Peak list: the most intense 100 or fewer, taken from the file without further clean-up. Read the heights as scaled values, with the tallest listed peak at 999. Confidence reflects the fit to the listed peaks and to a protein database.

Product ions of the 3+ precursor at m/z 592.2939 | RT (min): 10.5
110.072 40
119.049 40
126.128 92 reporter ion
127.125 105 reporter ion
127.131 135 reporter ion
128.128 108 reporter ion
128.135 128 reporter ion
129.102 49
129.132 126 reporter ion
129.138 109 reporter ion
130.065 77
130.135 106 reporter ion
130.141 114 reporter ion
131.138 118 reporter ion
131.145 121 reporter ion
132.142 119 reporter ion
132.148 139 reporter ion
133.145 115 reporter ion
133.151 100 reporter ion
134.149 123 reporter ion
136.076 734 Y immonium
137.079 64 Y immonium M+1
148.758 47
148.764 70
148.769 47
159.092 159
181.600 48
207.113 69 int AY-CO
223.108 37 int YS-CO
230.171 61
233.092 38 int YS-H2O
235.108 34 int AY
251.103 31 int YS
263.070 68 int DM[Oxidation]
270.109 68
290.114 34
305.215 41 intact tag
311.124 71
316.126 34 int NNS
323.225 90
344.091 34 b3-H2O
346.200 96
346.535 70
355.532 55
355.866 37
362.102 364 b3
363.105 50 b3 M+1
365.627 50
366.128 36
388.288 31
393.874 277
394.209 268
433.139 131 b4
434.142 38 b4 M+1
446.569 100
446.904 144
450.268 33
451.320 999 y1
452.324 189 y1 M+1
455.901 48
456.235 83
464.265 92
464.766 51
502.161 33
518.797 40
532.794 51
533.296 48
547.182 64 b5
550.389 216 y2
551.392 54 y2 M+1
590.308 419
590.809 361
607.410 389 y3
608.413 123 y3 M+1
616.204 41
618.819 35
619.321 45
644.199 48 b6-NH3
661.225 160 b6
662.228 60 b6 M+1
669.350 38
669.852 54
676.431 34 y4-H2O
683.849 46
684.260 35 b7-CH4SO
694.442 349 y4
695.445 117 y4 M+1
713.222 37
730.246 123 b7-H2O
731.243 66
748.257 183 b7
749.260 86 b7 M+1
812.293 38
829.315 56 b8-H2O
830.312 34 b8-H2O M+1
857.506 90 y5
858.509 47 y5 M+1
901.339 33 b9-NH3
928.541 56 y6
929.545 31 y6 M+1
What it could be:
  [Acetyl]-GDM[Oxidation]ANNSVAYSGVK[TMTpro], 99%
Theoretical neutral mass: 1773.8528 Da; Precursor mass error: +4.0 ppm; Share of listed intensity explained: 66%; Backbone bonds with an ion: 11 of 13; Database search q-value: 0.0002; Protein match: Plasma membrane calcium-transporting ATPase 1 (Atp2b1, G5E829); Position in protein: 2-15; Protein's organism: Mus musculus; Observed mass: 1773.860 Da; Order not shown by the fragments: G1-M3

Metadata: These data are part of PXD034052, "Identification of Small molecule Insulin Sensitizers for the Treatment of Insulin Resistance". Source species: Mus musculus. For digestion, trypsin was used. Instrument used: Orbitrap Eclipse. Fragmentation used: HCD.